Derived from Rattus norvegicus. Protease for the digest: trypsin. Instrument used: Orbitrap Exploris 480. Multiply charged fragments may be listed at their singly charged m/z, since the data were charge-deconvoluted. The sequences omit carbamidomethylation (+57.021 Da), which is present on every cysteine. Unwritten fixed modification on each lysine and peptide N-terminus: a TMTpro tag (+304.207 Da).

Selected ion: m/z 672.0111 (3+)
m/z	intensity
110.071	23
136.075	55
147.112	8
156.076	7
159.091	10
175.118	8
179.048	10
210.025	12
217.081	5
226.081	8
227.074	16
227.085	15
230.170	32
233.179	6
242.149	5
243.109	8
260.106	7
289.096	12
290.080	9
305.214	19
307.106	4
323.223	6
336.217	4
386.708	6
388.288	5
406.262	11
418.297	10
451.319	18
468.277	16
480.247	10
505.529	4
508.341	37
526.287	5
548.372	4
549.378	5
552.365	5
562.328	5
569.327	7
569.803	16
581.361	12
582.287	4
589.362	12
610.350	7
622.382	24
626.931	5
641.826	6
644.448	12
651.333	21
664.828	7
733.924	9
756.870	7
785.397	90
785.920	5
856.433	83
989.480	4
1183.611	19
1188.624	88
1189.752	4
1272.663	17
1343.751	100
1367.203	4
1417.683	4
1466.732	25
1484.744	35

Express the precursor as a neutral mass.
2013.011 Da, i.e. (m/z − 1.00728) × 3.

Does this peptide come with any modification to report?
The answer is no.

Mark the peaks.
y1 +K	451.319
y2 +G	508.341
y3 +N	622.382
b1 +T	406.262
b2 +Y	569.327
b4 +TD	785.397
b5 +A	856.433
Y immonium	136.075
whole tag	305.214

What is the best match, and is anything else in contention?
TYTDAMQNYNGK (confidence 0.99)

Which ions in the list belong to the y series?
y1, y2 and y3.

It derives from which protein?
Tetraspanin (Tspan7, A0A9K3Y7X8), residues 123 to 134.

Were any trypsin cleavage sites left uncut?
No.

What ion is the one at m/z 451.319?
Assignment for m/z 451.319: y1, i.e. the last residue (K), charge 1+.